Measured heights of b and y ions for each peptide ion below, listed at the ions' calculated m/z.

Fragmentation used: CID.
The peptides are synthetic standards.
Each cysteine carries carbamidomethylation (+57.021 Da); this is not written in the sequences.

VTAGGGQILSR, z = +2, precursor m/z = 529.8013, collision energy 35
<pre>
175.119 [6] = y1
201.123 [37] = b2
262.151 [30] = y2
329.182 [9] = b4
365.714 [12] = y7^2
375.235 [25] = y3
386.203 [5] = b5
394.225 [1] = y8^2
429.743 [98] = y9^2
443.225 [2] = b6
480.267 [38] = y10^2
488.319 [16] = y4
571.283 [4] = b7
616.378 [9] = y5
673.399 [20] = y6
684.367 [12] = b8
730.421 [52] = y7
787.442 [52] = y8
797.452 [15] = b9
858.479 [100] = y9
884.484 [5] = b10
959.527 [4] = y10
</pre>

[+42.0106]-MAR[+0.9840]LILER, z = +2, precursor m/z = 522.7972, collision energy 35
<pre>
175.119 [17] = y1
245.095 [7] = b2
304.162 [90] = y2
322.211 [2] = y5^2
400.753 [9] = y6^2
402.181 [22] = b3
417.246 [100] = y3
436.272 [96] = y7^2
515.265 [60] = b4
530.330 [58] = y4
628.349 [84] = b5
643.414 [51] = y5
741.433 [74] = b6
800.499 [6] = y6
870.475 [22] = b7
871.536 [14] = y7
</pre>

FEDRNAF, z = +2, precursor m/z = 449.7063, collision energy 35
<pre>
166.086 [47] = y1
237.123 [6] = y2
277.118 [41] = b2
331.648 [2] = b5^2
351.166 [1] = y3
367.167 [32] = b6^2
376.172 [43] = y6^2
392.145 [6] = b3
507.267 [6] = y4
548.246 [4] = b4
622.294 [100] = y5
662.289 [10] = b5
733.326 [86] = b6
751.337 [15] = y6
</pre>

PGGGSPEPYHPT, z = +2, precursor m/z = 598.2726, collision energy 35
<pre>
212.103 [3] = b3
217.118 [40] = y2
269.124 [7] = b4
354.177 [7] = y3
356.156 [28] = b5
372.172 [2] = y6^2
420.698 [4] = y7^2
453.209 [4] = b6
464.214 [4] = y8^2
490.217 [29] = b10^2
492.725 [10] = y9^2
517.241 [6] = y4
521.235 [8] = y10^2
538.743 [67] = b11^2
549.746 [24] = y11^2
582.252 [49] = b7
614.293 [51] = y5
679.305 [5] = b8
743.336 [6] = y6
840.389 [100] = y7
842.368 [11] = b9
927.421 [11] = y8
979.427 [96] = b10
984.442 [4] = y9
1041.464 [11] = y10
1098.485 [11] = y11
</pre>

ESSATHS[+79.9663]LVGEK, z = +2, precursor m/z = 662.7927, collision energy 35
<pre>
304.114 [1] = b3
333.177 [7] = y3
432.245 [5] = y4
476.199 [1] = b5
511.239 [2] = y9^2
545.329 [4] = y5
554.755 [7] = y10^2
589.740 [2] = b11^2
598.271 [4] = y11^2
613.258 [100] = b6
712.328 [4] = y6
849.387 [2] = y7
950.434 [2] = y8
992.408 [3] = b9
1178.473 [1] = b11
</pre>

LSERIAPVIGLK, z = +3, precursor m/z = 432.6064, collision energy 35
<pre>
147.113 [1] = y1
201.123 [5] = b2
260.197 [2] = y2
265.189 [2] = y5^2
300.179 [2] = b5^2
313.715 [52] = y6^2
317.218 [9] = y3
335.698 [29] = b6^2
349.234 [5] = y7^2
384.224 [12] = b7^2
483.827 [5] = y9^2
486.267 [4] = b4
490.300 [2] = b9^2
518.811 [2] = b10^2
529.371 [7] = y5
548.348 [37] = y10^2
591.864 [100] = y11^2
599.351 [4] = b5
626.424 [60] = y6
670.388 [22] = b6
697.461 [2] = y7
866.509 [2] = b8
</pre>

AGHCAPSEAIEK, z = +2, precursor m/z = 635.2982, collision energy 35
<pre>
266.125 [8] = b3
276.155 [3] = y2
297.626 [3] = b6^2
389.239 [2] = y3
426.155 [9] = b4
441.182 [1] = b9^2
460.277 [5] = y4
497.193 [18] = b5
497.724 [5] = b10^2
502.740 [1] = y9^2
562.245 [2] = b11^2
571.269 [100] = y10^2
589.319 [1] = y5
599.780 [6] = y11^2
773.404 [35] = y7
810.320 [3] = b8
844.441 [27] = y8
881.357 [4] = b9
994.441 [8] = b10
1004.472 [32] = y9
1123.484 [6] = b11
</pre>

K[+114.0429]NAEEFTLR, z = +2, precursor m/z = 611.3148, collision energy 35
<pre>
175.119 [2] = y1
288.203 [10] = y2
357.188 [14] = b2
389.251 [24] = y3
428.225 [16] = b3
524.259 [1] = b8^2
536.319 [37] = y4
557.268 [14] = b4
665.362 [38] = y5
686.310 [10] = b5
794.404 [46] = y6
833.379 [11] = b6
865.441 [100] = y7
934.427 [7] = b7
979.484 [20] = y8
1047.510 [8] = b8
</pre>

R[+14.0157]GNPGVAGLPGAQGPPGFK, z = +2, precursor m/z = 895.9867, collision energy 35
<pre>
342.188 [5] = b3
351.203 [1] = y3
418.741 [3] = b9^2
429.727 [2] = y9^2
439.241 [1] = b4
448.255 [9] = y4
467.267 [4] = b10^2
495.778 [2] = b11^2
496.263 [3] = b5
534.795 [1] = y11^2
545.308 [27] = y5
595.331 [8] = b6
602.330 [32] = y6
623.836 [8] = b14^2
648.359 [4] = y14^2
666.368 [10] = b7
672.363 [16] = b15^2
676.870 [2] = y15^2
720.889 [3] = b16^2
723.390 [9] = b8
725.396 [4] = y16^2
730.388 [7] = y7
749.400 [4] = b17^2
782.418 [4] = y17^2
801.425 [7] = y8
810.928 [4] = y18^2
822.934 [8] = b18^2
836.474 [100] = b9
858.447 [8] = y9
933.526 [5] = b10
955.500 [87] = y10
990.548 [3] = b11
1061.585 [28] = b12
1068.584 [3] = y11
1125.605 [10] = y12
1189.644 [60] = b13
1196.642 [13] = y13
1246.665 [66] = b14
1295.711 [2] = y14
1343.718 [16] = b15
1352.732 [2] = y15
1449.785 [9] = y16
1497.792 [5] = b17
1620.849 [2] = y18
1644.860 [1] = b18
</pre>

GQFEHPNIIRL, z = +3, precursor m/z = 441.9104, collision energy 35
<pre>
186.087 [14] = b2
288.203 [1] = y2
333.156 [3] = b3
363.237 [10] = y6^2
401.287 [3] = y3
431.767 [8] = y7^2
496.288 [13] = y8^2
569.822 [100] = y9^2
599.257 [1] = b5
</pre>

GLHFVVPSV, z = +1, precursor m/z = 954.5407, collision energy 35
<pre>
308.172 [2] = b3
455.240 [7] = b4
554.309 [22] = b5
653.377 [100] = b6
750.430 [2] = b7
784.435 [2] = y7
837.462 [3] = b8
</pre>

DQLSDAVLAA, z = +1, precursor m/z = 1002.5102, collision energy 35
<pre>
559.236 [1] = b5
630.273 [3] = b6
729.341 [26] = b7
759.425 [1] = y8
842.425 [45] = b8
913.463 [100] = b9
</pre>

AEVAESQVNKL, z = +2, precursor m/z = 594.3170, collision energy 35
<pre>
201.087 [23] = b2
260.197 [21] = y2
300.155 [31] = b3
301.187 [3] = y5^2
371.193 [21] = b4
374.240 [38] = y3
473.308 [22] = y4
494.277 [30] = y9^2
500.235 [76] = b5
528.770 [100] = b10^2
558.798 [12] = y10^2
587.267 [7] = b6
601.367 [5] = y5
688.399 [40] = y6
715.326 [28] = b7
814.394 [55] = b8
817.441 [29] = y7
888.479 [37] = y8
928.437 [42] = b9
987.547 [22] = y9
1056.532 [17] = b10
</pre>

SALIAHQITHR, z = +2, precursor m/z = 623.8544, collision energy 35
<pre>
272.160 [25] = b3
312.178 [8] = y2
361.203 [5] = b7^2
385.245 [9] = b4
396.217 [17] = y6^2
413.226 [28] = y3
431.736 [22] = y7^2
456.282 [8] = b5
488.278 [36] = y8^2
526.310 [29] = y4
536.799 [3] = b10^2
544.820 [45] = y9^2
580.338 [6] = y10^2
593.341 [26] = b6
654.368 [49] = y5
721.399 [23] = b7
791.427 [94] = y6
834.483 [22] = b8
862.464 [100] = y7
935.531 [9] = b9
975.548 [17] = y8
1072.590 [11] = b10
1088.632 [2] = y9
</pre>